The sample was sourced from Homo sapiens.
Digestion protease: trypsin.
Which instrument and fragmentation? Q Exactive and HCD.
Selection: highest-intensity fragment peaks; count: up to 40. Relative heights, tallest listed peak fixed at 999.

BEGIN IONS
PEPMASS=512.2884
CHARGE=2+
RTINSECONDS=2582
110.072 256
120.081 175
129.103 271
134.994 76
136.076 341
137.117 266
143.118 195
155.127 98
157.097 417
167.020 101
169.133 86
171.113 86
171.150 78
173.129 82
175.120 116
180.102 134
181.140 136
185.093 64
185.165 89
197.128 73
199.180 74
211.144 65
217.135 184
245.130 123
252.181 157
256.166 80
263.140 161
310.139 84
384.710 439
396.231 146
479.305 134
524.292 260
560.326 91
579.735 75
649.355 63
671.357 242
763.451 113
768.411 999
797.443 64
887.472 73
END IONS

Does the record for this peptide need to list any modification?
Yes. Reportable: a heavy SILAC label on R10.

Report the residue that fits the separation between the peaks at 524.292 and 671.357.
Gap 147.065: phenylalanine (F), residue mass 147.068.

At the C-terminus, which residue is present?
That is arginine (R).

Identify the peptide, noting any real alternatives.
GVVPFQAGSR(+6)
Probability: 0.99

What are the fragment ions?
{"120.081": "Imm-F", "129.103": "a2", "157.097": "b2", "169.133": "int VP-CO", "181.140": "y1", "197.128": "int VP", "217.135": "int PF-CO", "245.130": "int PF", "256.166": "b3", "384.710": "y7²⁺", "396.231": "y4", "524.292": "y5", "671.357": "y6", "768.411": "y7"}

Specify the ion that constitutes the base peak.
m/z 768.411, ion y7, the last 7 residues (PFQAGSR), charge 1+.